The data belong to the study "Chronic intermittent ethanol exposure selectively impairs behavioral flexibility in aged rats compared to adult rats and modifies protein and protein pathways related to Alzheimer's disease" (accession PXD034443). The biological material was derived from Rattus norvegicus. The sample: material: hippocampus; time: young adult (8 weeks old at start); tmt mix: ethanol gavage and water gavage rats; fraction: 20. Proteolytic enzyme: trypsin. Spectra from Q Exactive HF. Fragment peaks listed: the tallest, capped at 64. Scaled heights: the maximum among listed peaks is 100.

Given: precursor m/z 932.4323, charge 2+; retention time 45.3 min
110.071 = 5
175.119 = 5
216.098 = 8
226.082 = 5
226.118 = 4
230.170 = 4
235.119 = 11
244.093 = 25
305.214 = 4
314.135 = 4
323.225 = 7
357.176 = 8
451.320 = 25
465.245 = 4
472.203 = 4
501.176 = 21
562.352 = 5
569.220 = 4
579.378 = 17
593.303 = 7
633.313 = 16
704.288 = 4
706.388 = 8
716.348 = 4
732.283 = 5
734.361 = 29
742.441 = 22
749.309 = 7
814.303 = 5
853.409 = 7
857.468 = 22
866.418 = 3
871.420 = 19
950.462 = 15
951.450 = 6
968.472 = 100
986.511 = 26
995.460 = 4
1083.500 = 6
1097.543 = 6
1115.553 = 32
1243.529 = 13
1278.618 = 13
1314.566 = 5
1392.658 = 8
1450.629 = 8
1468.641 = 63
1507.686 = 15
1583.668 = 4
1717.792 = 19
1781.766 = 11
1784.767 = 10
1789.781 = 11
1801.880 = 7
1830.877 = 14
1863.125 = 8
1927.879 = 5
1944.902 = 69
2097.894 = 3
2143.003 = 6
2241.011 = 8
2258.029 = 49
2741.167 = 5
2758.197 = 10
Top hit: NEIDNYEEDYQK(+304.21)
Posterior probability: 99%
Molecular formula: C74[13C]7H119N17[15N]2O31; Calculated monoisotopic mass: 1862.8495 Da; Mass error: +0.3 ppm; Share of listed intensity explained: 30%; Backbone bonds with an ion: 10 of 11; From protein: Spectrin beta chain (Sptbn1, A6JQC5); Taxon: Rattus norvegicus; Observed mass: 1862.850 Da; Order not fixed by the main ion series: N1-E2
What each peak is:
110.071 = 5 <?>
175.119 = 5 <?>
216.098 = 8 <a2>
226.082 = 5 <b2-H2O>
226.118 = 4 <?>
230.170 = 4 <?>
235.119 = 11 <?>
244.093 = 25 <b2>
305.214 = 4 <cleaved tag>
314.135 = 4 <?>
323.225 = 7 <?>
357.176 = 8 <b3>
451.320 = 25 <y1>
465.245 = 4 <?>
472.203 = 4 <b4>
501.176 = 21 <?>
562.352 = 5 <y2-NH3>
569.220 = 4 <b5-NH3>
579.378 = 17 <y2>
593.303 = 7 <?>
633.313 = 16 <?>
704.288 = 4 <?>
706.388 = 8 <?>
716.348 = 4 <?>
732.283 = 5 <b6-NH3>
734.361 = 29 <?>
742.441 = 22 <y3>
749.309 = 7 <b6>
814.303 = 5 <?>
853.409 = 7 <?>
857.468 = 22 <y4>
866.418 = 3 <?>
871.420 = 19 <?>
950.462 = 15 <?>
951.450 = 6 <?>
968.472 = 100 <?>
986.511 = 26 <y5>
995.460 = 4 <?>
1083.500 = 6 <?>
1097.543 = 6 <y6-H2O>
1115.553 = 32 <y6>
1243.529 = 13 <?>
1278.618 = 13 <y7>
1314.566 = 5 <?>
1392.658 = 8 <y8>
1450.629 = 8 <?>
1468.641 = 63 <?>
1507.686 = 15 <y9>
1583.668 = 4 <?>
1717.792 = 19 <?>
1781.766 = 11 <?>
1784.767 = 10 <?>
1789.781 = 11 <?>
1801.880 = 7 <?>
1830.877 = 14 <?>
1863.125 = 8 <?>
1927.879 = 5 <?>
1944.902 = 69 <?>
2097.894 = 3 <?>
2143.003 = 6 <?>
2241.011 = 8 <?>
2258.029 = 49 <?>
2741.167 = 5 <?>
2758.197 = 10 <?>